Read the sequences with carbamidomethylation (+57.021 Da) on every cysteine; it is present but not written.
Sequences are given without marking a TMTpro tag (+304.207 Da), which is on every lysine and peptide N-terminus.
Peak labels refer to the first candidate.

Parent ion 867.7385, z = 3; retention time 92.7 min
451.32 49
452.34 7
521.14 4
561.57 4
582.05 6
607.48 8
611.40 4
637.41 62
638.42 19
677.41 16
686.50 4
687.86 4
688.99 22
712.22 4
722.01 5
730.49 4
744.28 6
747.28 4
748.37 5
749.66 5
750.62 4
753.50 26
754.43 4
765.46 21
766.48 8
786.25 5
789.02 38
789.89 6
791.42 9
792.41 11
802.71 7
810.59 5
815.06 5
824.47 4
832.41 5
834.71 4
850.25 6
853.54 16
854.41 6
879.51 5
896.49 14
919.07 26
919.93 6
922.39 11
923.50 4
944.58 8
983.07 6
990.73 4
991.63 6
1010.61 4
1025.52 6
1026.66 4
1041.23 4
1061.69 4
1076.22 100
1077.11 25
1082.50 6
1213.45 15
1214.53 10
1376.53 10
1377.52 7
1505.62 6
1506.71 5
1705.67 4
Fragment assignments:
mz,ion
451.32,y1
637.41,y2
765.46,y3
896.49,y4
1025.52,y5
791.42,b4
922.39,b5
1082.50,b6
1213.45,b7
607.48,b7++
1376.53,b8
688.99,b8++
1505.62,b9
753.50,b9++
789.02,b10++
1705.67,b11
853.54,b11++
919.07,b12++
983.07,b13++
1076.22,b14++
879.51,y4-NH3
744.28,b9-H2O++
452.34,y1 isotope
638.42,y2 isotope
766.48,y3 isotope
923.50,b5 isotope
1026.66,y5 isotope
1214.53,b7 isotope
1377.52,b8 isotope
1506.71,b9 isotope
Possible identities:
1. EEDIMCMYEAEMQWK	0.99
Elemental formula: C100[13C]14H175N21[15N]4O35S4 | Precursor error: +0.8 ppm | Share of listed intensity explained: 72% | Cleavages seen: 11 of 14 | Protein: NADH dehydrogenase [ubiquinone] 1 beta subcomplex subunit 10 (NDUFB10, O96000) | Stretches of unproven order: E1-I4

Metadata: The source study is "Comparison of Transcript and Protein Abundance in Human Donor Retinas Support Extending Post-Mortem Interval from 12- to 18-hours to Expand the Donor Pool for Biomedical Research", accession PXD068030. Sample organism: Homo sapiens. Sample conditions: material: retina (macular punch inferior to fovea); mixed in multiplex: post-mortem interval 12 h and 18 h, 7 donors; fraction: high pH fraction 22% acetonitrile. Digested with trypsin. MS/MS on Orbitrap Eclipse, fragmentation by CID. Fragment tolerance: 0.5 m/z.